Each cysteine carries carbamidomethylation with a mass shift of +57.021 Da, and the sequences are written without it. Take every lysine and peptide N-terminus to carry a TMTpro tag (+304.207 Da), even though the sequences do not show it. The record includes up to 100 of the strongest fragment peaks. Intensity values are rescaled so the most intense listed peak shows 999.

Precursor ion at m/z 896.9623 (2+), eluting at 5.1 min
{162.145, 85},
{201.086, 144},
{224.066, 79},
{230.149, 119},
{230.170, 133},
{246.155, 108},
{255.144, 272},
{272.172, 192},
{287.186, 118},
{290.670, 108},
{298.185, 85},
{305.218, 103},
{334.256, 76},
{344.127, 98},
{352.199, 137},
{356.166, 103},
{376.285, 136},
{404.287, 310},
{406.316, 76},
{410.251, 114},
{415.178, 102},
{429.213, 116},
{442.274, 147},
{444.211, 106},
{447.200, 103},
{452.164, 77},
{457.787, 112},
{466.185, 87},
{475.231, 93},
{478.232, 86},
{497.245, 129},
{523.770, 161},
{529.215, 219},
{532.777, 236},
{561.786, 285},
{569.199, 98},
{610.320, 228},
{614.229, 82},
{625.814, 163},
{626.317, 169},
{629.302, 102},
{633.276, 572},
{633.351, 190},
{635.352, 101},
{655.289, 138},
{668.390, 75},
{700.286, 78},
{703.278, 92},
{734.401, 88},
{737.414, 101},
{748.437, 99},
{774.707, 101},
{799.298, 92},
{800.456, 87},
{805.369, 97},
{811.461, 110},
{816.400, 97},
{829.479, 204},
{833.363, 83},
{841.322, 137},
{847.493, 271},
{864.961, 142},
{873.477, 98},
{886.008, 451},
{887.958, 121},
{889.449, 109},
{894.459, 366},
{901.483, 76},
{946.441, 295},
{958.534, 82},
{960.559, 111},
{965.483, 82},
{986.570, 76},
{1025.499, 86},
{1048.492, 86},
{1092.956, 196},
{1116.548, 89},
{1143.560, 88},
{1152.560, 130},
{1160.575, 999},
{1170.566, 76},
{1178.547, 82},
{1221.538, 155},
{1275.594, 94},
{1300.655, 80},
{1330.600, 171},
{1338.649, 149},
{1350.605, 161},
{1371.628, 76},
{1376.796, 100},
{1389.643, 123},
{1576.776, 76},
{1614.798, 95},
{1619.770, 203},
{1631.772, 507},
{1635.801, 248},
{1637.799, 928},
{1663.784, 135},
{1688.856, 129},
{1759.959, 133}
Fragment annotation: 1160.575 is y10; 633.276 is y5; 404.287 is b1; 946.441 is y8; 255.144 is y2-NH3; 847.493 is b5; 529.215 is y4-NH3; 829.479 is b5-H2O; 272.172 is y2; 633.351 is b3; 376.285 is a1; 1389.643 is y12; 887.958 is prec-H2O 2+; 960.559 is b6; 444.211 is internal NDLT; 629.302 is y11-H2O 2+; 415.178 is y3-NH3; 1275.594 is y11; 1143.560 is y10-NH3; 833.363 is y7; 1371.628 is y12-H2O
Candidate: VNDLTIAESNCPR (0.98)
Monoisotopic mass: 1791.9110 Da | Share of listed intensity explained: 30% | Bond coverage: 7 of 12 | Source protein: Collagen alpha-3(VI) chain (COL6A3, P12111) | Protein's organism: Homo sapiens | Peptide ends: one end was not made by the enzyme | Order taken from the database: L4-T5, A7-E8, S9-C11, P12-R13

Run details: Sample: Homo sapiens. Conditions of this sample: run type: fraction series; material: spinal cord tissue; extract: high-pH reversed-phase peptide fraction; fraction: 60. Peptides were generated by digestion with trypsin. Fragmentation by HCD; spectra measured on Orbitrap Astral.